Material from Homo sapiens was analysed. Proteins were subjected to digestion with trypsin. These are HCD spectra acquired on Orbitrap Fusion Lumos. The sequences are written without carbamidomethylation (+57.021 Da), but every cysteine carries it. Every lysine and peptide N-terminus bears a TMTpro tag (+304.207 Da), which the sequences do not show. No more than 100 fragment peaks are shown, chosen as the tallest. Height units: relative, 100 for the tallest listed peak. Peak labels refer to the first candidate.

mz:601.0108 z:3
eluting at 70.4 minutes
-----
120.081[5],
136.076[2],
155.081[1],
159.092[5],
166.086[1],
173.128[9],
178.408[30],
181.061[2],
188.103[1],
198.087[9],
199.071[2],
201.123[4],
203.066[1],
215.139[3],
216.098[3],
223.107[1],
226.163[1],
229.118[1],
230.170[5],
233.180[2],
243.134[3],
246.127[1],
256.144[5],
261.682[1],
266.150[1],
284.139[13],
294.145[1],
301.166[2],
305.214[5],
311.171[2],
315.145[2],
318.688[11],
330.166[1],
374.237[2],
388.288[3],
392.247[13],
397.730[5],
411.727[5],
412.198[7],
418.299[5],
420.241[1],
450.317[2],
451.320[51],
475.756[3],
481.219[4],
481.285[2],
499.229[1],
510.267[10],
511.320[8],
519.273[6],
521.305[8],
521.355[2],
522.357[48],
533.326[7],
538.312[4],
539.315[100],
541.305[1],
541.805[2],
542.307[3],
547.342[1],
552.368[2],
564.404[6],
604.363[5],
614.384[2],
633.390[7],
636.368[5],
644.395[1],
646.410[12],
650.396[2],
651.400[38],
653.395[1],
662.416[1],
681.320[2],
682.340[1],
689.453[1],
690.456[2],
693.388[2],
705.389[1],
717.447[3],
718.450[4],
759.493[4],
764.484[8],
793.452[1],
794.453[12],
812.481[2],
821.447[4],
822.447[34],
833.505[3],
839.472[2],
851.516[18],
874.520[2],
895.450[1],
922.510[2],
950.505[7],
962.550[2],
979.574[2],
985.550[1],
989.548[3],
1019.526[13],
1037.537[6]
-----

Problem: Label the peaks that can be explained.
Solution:
F immonium	120.081
W immonium	159.092
internal SL-CO	173.128
internal QS-CO	188.103
internal QS-H2O	198.087
internal SL	201.123
internal LE-CO	215.139
internal QS	216.098
y1^2	226.163
internal LE	243.134
internal PW-CO	256.144
y2^2	261.682
internal PW	284.139
cleaved tag	305.214
internal WQ	315.145
internal SLE	330.166
y4-NH3^2	374.237
b1	392.247
internal PWQ	412.198
y1	451.320
y6-H2O^2	481.285
internal PWQS	499.229
a2	511.320
b2-H2O	521.305
y2	522.357
b2	539.315
y3-H2O	633.390
b3	636.368
y3	651.400
y9^2	705.389
y4	764.484
a4	794.453
b4	822.447
y5-H2O	833.505
y5	851.516
a5	922.510
b5	950.505
y6-NH3	962.550
y6	979.574
b6-H2O	1019.526
b6	1037.537

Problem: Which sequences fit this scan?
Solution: SFPWQSLEAK
Probability: 0.99

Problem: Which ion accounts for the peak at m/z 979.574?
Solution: You are looking at y6 at m/z 979.574, which corresponds to the last 6 residues (QSLEAK), charge 1+.

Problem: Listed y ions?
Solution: y1, y2, y3, y4, y5, y6 and y9.

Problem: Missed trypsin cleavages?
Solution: Missed cleavages: none.

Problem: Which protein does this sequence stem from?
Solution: Putative protein N-methyltransferase FAM86B1 (FAM86B1, Q8N7N1), residues 28 to 37; the same sequence is also encoded elsewhere (other genes: 3).